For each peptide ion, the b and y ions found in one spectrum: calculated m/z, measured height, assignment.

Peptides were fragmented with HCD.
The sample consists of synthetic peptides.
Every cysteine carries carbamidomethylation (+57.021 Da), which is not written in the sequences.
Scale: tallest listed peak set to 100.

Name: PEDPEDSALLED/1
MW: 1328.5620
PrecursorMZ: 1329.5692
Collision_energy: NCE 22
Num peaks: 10
342.13 5 b3
568.22 11 b5
683.25 43 b6
770.28 15 b7
841.32 34 b8
954.41 80 b9
988.45 37 y9
1067.49 100 b10
1103.47 9 y10
1196.53 86 b11

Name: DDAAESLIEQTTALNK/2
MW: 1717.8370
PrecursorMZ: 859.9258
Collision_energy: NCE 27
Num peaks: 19
147.11 19 y1
231.06 17 b2
261.16 39 y2
302.10 83 b3
373.14 43 b4
374.24 23 y3
445.28 31 y4
502.18 31 b5
546.32 18 y5
589.21 20 b6
647.37 43 y6
702.29 25 b7
775.43 30 y7
815.38 24 b8
904.47 100 y8
1017.56 95 y9
1130.64 34 y10
1217.67 72 y11
1346.72 36 y12

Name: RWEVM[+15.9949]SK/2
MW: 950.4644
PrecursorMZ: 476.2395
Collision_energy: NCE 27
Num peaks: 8
147.11 100 y1
234.14 68 y2
359.67 8 b5(2+)
472.23 21 b3
571.30 21 b4
718.33 57 b5
795.37 13 y6
805.37 45 b6

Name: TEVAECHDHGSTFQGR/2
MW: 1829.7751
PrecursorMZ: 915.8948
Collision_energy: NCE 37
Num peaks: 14
231.10 81 b2
232.14 16 y2
330.17 23 b3
360.20 14 y3
507.27 13 y4
651.28 17 y11(2+)
751.32 28 y13(2+)
752.37 57 y7
889.43 100 y8
942.36 23 b8
1004.45 34 y9
1141.51 19 y10
1301.54 14 y11
1501.62 14 y13

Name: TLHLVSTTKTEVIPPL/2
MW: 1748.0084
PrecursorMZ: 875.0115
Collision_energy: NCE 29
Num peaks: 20
132.10 1 y1
229.15 24 y2
326.21 100 y3
352.20 12 b3
439.29 1 y4
465.28 8 b4
564.35 8 b5
606.34 2 b11(2+)
651.38 3 b6
655.87 3 b12(2+)
712.41 2 b13(2+)
752.43 1 b7
760.94 2 b14(2+)
853.48 2 b8
981.57 3 b9
1082.62 1 b10
1185.67 1 y11
1211.66 4 b11
1310.73 8 b12
1423.82 27 b13

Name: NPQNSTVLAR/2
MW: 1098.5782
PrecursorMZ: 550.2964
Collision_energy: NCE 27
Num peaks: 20
175.12 6 y1
212.10 6 b2
246.16 11 y2
323.70 1 y6(2+)
340.16 12 b3
359.24 19 y3
380.72 1 y7(2+)
444.75 7 y8(2+)
454.20 4 b4
458.31 11 y4
493.27 100 y9(2+)
559.36 14 y5
642.28 1 b6
646.39 21 y6
741.35 1 b7
760.43 46 y7
854.44 1 b8
888.49 17 y8
925.47 1 b9
985.54 1 y9

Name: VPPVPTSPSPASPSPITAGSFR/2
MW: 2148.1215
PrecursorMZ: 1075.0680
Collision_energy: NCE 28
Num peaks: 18
175.12 5 y1
197.13 15 b2
294.18 22 b3
393.25 24 b4
466.24 3 y4
638.33 3 y6
644.34 3 y13(2+)
678.38 7 b7
779.90 2 y16(2+)
878.95 57 y18(2+)
977.01 9 y20(2+)
1025.53 100 y21(2+)
1032.55 6 y10
1119.58 5 y11
1287.67 5 y13
1471.75 16 y15
1756.89 28 y18
1953.01 8 y20

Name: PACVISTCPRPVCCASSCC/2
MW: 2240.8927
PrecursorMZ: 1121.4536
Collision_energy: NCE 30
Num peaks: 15
169.10 14 b2
179.05 10 y1
329.13 100 b3
339.08 22 y2
426.11 7 y3
428.20 73 b4
541.28 21 b5
584.18 8 y5
1142.54 10 b10
1256.46 7 y10
1353.52 30 y11
1513.55 15 y12
1614.59 16 y13
1701.63 52 y14
1814.71 29 y15

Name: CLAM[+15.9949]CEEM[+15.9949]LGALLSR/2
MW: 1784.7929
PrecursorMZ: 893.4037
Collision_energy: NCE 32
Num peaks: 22
175.12 28 y1
262.15 55 y2
274.12 63 b2
345.16 100 b3
375.24 52 y3
488.32 47 y4
492.19 27 b4
559.36 24 y5
616.38 96 y6
647.81 2 y11(2+)
652.23 6 b5
721.33 12 y12(2+)
729.46 43 y7
756.85 3 y13(2+)
781.27 5 b6
876.50 26 y8
910.31 6 b7
1005.54 38 y9
1134.58 29 y10
1294.61 49 y11
1441.65 12 y12
1512.69 15 y13

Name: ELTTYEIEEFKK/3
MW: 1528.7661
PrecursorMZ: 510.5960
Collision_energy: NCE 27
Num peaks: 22
147.11 8 y1
211.64 1 y3(2+)
243.13 9 b2
275.21 5 y2
340.68 4 y5(2+)
344.18 1 b3
397.23 9 y6(2+)
422.28 9 y3
445.23 1 b4
461.75 13 y7(2+)
543.28 100 y8(2+)
551.32 16 y4
593.80 78 y9(2+)
608.29 2 b5
644.33 95 y10(2+)
680.36 26 y5
700.87 4 y11(2+)
737.34 2 b6
793.45 26 y6
922.49 21 y7
1085.55 14 y8
1186.60 1 y9

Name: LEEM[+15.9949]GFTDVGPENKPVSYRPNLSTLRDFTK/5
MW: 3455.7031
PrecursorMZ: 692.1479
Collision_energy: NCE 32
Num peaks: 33
147.11 20 y1
243.13 95 b2
248.16 3 y2
323.18 2 y8(3+)
372.18 31 b3
395.23 8 y3
519.21 7 b4
576.23 6 b5
597.83 3 y10(2+)
599.66 2 y15(3+)
632.01 41 y16(3+)
646.35 5 y11(2+)
674.71 6 y17(3+)
712.72 11 y18(3+)
723.30 6 b6
755.74 7 y19(3+)
788.09 36 y20(3+)
805.94 3 y13(2+)
807.10 78 y21(3+)
840.12 27 y22(3+)
849.45 19 y14(2+)
878.46 25 y23(3+)
898.99 8 y15(2+)
912.14 33 y24(3+)
939.38 8 b8
947.51 100 y16(2+)
961.17 5 y25(3+)
980.17 15 y26(3+)
1011.56 6 y17(2+)
1068.58 8 y18(2+)
1133.10 3 y19(2+)
1181.63 4 y20(2+)
1210.14 8 y21(2+)

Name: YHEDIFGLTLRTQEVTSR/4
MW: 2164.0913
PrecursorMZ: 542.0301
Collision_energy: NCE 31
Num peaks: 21
175.12 9 y1
262.15 2 y2
301.13 12 b2
363.20 9 y3
430.17 4 b3
431.69 1 b7(2+)
462.27 6 y4
503.28 1 y13(3+)
545.20 21 b4
545.30 31 y9(2+)
591.31 4 y5
595.83 100 y10(2+)
635.32 2 b16(3+)
652.37 18 y11(2+)
658.28 30 b5
680.88 82 y12(2+)
754.41 7 y13(2+)
805.35 3 b6
820.42 3 y7
862.37 17 b7
975.46 1 b8

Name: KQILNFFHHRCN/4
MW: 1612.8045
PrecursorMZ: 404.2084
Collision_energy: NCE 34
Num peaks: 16
133.06 4 y1
257.16 19 b2
293.09 6 y2
293.63 8 y4(2+)
362.16 58 y5(2+)
370.24 100 b3
435.69 23 y6(2+)
449.19 23 y3
483.33 13 b4
509.23 22 y7(2+)
566.25 19 y8(2+)
586.25 73 y4
597.37 3 b5
622.79 2 y9(2+)
723.31 30 y5
870.38 9 y6

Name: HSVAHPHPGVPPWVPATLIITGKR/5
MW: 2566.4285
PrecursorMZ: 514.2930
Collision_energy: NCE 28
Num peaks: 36
175.12 2 y1
225.10 2 b2
287.69 1 y5(2+)
340.51 3 b10(3+)
344.23 2 y6(2+)
357.23 32 y10(3+)
360.24 4 y3
372.86 9 b11(3+)
383.69 3 b7(2+)
390.25 2 y11(3+)
395.20 1 b4
405.21 2 b12(3+)
451.30 6 y8(2+)
460.73 3 b9(2+)
461.28 8 y4
467.24 5 b13(3+)
486.81 4 y9(2+)
500.26 3 b14(3+)
510.26 68 b10(2+)
516.98 5 y14(3+)
532.26 3 b5
535.34 100 y10(2+)
558.79 9 b11(2+)
574.37 12 y5
584.87 7 y11(2+)
607.31 5 b12(2+)
700.35 34 b13(2+)
726.44 3 y13(2+)
749.89 6 b14(2+)
766.37 4 b7
774.97 1 y14(2+)
800.54 4 y7
901.58 6 y8
972.62 2 y9
1019.52 8 b10
1069.67 3 y10